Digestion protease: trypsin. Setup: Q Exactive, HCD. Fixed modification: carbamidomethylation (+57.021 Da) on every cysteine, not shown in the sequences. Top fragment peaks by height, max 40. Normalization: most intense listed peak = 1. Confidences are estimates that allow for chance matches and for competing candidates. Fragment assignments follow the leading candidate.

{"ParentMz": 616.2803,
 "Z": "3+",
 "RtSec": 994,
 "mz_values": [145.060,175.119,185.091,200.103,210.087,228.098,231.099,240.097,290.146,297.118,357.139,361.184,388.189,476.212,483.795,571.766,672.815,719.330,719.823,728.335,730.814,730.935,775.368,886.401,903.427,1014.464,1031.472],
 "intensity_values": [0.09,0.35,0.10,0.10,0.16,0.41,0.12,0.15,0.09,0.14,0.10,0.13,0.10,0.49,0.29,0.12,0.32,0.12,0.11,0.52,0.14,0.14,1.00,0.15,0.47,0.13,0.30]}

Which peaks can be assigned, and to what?
175.119 (y1), 290.146 (y2), 361.184 (y3), 476.212 (y4), 775.368 (y6), 388.189 (y6++), 903.427 (y7), 672.815 (y11++), 145.060 (b2), 886.401 (y7-NH3), 1014.464 (y8-NH3), 571.766 (y9-NH3++), 728.335 (y12-NH3++), 228.098 (b3-H2O), 357.139 (b4-H2O), 200.103 (internal-QA), 231.099 (internal-TE)

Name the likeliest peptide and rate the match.
1) GSTEQANQQQGK[GG]DADR, near certain

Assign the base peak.
The m/z 775.368 peak is y6, meaning the last 6 residues (GKDADR), charge 1+.

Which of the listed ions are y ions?
y1, y2, y3, y4, y6, y7 and y11.